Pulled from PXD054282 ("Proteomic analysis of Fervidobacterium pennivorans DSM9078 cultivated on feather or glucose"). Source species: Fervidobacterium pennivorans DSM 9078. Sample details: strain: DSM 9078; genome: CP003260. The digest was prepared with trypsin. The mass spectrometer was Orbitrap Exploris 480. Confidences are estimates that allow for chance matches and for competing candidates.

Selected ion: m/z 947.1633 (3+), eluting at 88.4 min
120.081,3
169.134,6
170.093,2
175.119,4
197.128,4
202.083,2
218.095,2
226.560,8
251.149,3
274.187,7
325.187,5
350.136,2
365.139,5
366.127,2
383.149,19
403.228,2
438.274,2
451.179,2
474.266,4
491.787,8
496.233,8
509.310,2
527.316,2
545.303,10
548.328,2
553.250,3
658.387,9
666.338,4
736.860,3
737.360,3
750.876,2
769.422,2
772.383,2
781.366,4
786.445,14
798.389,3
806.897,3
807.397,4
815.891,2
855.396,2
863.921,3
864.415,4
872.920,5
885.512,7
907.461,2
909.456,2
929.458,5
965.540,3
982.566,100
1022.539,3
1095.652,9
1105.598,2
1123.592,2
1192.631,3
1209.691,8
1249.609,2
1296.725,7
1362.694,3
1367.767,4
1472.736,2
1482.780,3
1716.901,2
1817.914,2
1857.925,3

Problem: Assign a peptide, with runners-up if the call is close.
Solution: NMHIGIDKITSFDASNLPVQIAAEVR [confident]

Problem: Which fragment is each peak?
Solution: 175.119 = y1, 274.187 = y2, 403.228 = y3, 474.266 = y4, 545.303 = y5, 658.387 = y6, 786.445 = y7, 885.512 = y8, 982.566 = y9, 491.787 = y9++, 1095.652 = y10, 548.328 = y10++, 1209.691 = y11, 1296.725 = y12, 1367.767 = y13, 1482.780 = y14, 1716.901 = y16, 383.149 = b3, 496.233 = b4, 553.250 = b5, 666.338 = b6, 781.366 = b7, 909.456 = b8, 1022.539 = b9, 1123.592 = b10, 736.860 = b13++, 772.383 = b14++, 815.891 = b15++, 872.920 = b16++, 1857.925 = b17, 929.458 = b17++, 769.422 = y7-NH3, 965.540 = y9-NH3, 365.139 = b3-H2O, 366.127 = b3-NH3, 806.897 = b15-H2O++, 863.921 = b16-H2O++, 864.415 = b16-NH3++, 218.095 = a2, 169.134 = PV-CO internal, 197.128 = PV internal, 202.083 = SN internal, 251.149 = HI internal, 325.187 = NLP internal, 350.136 = SFD internal, 438.274 = LPVQ internal, 451.179 = TSFD internal, 509.310 = PVQIA internal, 120.081 = F immonium, 737.360 = b13++ isotope, 807.397 = b15-H2O++ isotope

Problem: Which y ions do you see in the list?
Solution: y1, y2, y3, y4, y5, y6, y7, y8, y9, y10, y11, y12, y13, y14 and y16.